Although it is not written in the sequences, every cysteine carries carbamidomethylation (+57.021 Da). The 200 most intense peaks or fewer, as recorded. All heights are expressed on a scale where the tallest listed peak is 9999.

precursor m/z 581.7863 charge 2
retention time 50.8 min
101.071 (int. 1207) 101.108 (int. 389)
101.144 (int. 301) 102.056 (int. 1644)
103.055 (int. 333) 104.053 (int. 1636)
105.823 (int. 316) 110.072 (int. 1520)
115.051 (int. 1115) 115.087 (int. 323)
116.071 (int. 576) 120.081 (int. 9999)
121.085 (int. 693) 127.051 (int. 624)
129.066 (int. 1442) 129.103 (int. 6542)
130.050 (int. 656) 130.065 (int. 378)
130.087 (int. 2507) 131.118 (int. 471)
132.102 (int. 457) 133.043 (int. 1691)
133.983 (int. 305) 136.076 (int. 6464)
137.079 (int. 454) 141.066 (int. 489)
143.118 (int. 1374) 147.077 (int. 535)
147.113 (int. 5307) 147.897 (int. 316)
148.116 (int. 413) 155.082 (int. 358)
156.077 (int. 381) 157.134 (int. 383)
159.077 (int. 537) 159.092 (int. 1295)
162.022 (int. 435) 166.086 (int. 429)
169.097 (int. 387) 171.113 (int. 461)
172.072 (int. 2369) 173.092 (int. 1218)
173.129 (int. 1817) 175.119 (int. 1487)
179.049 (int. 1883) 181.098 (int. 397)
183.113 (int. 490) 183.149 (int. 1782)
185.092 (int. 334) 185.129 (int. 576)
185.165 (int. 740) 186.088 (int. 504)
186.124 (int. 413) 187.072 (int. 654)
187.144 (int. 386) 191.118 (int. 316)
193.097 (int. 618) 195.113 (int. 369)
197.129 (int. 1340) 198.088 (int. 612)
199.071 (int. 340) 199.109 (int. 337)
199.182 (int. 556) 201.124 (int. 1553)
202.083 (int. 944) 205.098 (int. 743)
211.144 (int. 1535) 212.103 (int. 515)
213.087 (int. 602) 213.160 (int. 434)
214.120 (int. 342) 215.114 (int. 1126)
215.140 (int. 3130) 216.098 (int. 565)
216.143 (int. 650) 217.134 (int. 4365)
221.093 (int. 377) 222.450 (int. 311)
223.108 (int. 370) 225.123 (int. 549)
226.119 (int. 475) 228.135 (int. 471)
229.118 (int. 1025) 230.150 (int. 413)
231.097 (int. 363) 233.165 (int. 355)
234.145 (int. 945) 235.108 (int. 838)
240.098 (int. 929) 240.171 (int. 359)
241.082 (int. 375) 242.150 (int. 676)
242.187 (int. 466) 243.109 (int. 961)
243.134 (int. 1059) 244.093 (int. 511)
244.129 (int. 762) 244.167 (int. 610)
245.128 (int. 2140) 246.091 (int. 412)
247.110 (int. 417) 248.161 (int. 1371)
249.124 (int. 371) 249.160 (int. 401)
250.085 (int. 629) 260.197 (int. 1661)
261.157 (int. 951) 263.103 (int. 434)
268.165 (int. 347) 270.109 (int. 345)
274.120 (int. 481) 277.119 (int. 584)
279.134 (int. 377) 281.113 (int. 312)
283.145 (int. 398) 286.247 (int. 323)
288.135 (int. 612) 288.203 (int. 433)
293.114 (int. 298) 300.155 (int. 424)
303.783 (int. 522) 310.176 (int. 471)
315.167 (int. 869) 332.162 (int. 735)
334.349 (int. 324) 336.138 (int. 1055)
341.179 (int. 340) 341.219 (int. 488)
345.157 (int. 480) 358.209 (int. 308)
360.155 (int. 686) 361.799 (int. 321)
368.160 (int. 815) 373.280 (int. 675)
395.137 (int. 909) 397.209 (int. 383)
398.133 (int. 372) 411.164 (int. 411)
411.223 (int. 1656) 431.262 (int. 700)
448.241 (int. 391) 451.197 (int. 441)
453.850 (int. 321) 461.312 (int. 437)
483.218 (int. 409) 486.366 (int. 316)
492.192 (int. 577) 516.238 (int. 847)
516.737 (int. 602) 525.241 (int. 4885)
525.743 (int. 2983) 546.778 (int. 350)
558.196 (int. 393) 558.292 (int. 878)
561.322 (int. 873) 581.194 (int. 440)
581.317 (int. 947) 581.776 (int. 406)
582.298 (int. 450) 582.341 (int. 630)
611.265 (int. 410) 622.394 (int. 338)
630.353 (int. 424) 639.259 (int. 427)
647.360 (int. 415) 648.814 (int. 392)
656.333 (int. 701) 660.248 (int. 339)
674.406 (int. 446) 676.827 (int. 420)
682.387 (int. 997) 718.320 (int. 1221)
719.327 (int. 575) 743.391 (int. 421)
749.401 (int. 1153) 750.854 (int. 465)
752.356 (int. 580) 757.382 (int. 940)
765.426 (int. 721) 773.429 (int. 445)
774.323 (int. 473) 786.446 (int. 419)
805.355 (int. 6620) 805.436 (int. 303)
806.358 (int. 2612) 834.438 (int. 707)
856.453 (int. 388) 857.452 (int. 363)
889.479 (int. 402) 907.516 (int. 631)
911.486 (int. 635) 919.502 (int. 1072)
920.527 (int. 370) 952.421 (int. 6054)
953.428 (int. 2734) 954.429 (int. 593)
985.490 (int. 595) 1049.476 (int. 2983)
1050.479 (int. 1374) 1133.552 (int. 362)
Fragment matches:
101.108: immonium K
120.081: immonium F
121.085: immonium F M+1
129.103: y1-H2O
130.087: y1-NH3
133.043: immonium C(cam)
136.076: immonium Y
137.079: immonium Y M+1
147.113: y1
148.116: y1 M+1
183.149: a2
211.144: b2
230.150: y2-H2O
248.161: y2
332.162: internal PFS
358.209: b3
395.137: internal FSC
411.223: y3
492.192: internal PFSC
516.238: y8-H2O^2
516.737: y8-H2O^2 M+1
525.241: y8^2
525.743: y8^2 M+1
558.292: y4
639.259: internal PFSCF
718.320: y5
719.327: y5 M+1
805.355: y6
806.358: y6 M+1
952.421: y7
953.428: y7 M+1
954.429: y7 M+2
1049.476: y8
1050.479: y8 M+1
Ranking:
#1 IPFSCFYTK - confident
Elemental formula: C56H79N11O14S; Cleavages seen: 8 of 8; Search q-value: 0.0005; Protein: Uncharacterized protein LOC116298320 (LOC116298320, A0A6P8I545); Measured neutral mass: 1161.558 Da
Probable second peptide in the scan: SIRPLDTQCIIDSVK, 3+, precursor 582.32. Ions: b2 201.124, y4 448.241, y5 561.322, y6 674.406, b6 682.387, y7 834.438

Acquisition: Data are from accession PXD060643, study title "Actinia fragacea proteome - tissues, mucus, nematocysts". The sample was obtained from Actinia fragacea. Recorded for this sample: extract: SDT buffer protein extract, trypsin digest. Enzyme used for proteolysis: trypsin. Fragmentation by HCD; spectra measured on Q Exactive HF.